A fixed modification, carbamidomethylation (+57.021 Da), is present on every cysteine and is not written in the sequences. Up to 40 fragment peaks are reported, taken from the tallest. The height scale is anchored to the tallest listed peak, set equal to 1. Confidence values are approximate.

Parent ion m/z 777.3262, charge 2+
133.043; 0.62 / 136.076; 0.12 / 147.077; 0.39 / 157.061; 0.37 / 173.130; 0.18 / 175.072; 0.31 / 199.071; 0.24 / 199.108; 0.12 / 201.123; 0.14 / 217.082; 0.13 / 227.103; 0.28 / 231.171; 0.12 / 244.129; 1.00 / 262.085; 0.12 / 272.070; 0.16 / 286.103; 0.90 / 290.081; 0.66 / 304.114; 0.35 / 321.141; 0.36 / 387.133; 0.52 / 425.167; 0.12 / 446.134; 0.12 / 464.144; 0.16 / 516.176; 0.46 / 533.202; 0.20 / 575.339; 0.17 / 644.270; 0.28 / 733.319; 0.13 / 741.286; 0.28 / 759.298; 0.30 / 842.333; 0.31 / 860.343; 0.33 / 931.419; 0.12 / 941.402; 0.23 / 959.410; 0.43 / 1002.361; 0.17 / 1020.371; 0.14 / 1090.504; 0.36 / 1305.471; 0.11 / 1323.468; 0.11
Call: SSECPECEKDTVL (confidence 90%)
Modified residues: only the fixed ones
Mass error: -0.4 ppm
Explained intensity: 50%
Protein: Vitellogenin-1 (vit-1, P55155)
Position in protein: 222-234
Organism: Caenorhabditis elegans
Measured neutral mass: 1552.638 Da
Residues the ladder does not order: P5-E8, K9-T11, V12-L13
Fragment matches:
* 133.043 = C(cam) immonium
* 147.077 = a2
* 157.061 = b2-H2O
* 175.072 = b2
* 231.171 = y2
* 286.103 = b3-H2O
* 304.114 = b3
* 387.133 = int ECP
* 446.134 = b4-H2O
* 464.144 = b4
* 516.176 = int ECPE
* 533.202 = int CEKD
* 575.339 = y5
* 644.270 = int PECEK
* 759.298 = int PECEKD
* 1090.504 = y9
* 1305.471 = b11-H2O
* 1323.468 = b11

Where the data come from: The sample material stems from Caenorhabditis elegans. Recorded for this sample: strain: syp-4::ha(ie29); gfp::cosa-1(meIs8); genotype: HA-tagged SYP-4, GFP-tagged COSA-1; material: meiotic nuclei from germline; time: young adult (48 hours after L1); medium: peptone-enriched nematode growth medium with E. coli OP50; treatment: bait: anti-HA antibody (SYP-4::HA); extract: anti-HA immunoprecipitation, in-gel digestion. Proteolysis: chymotrypsin.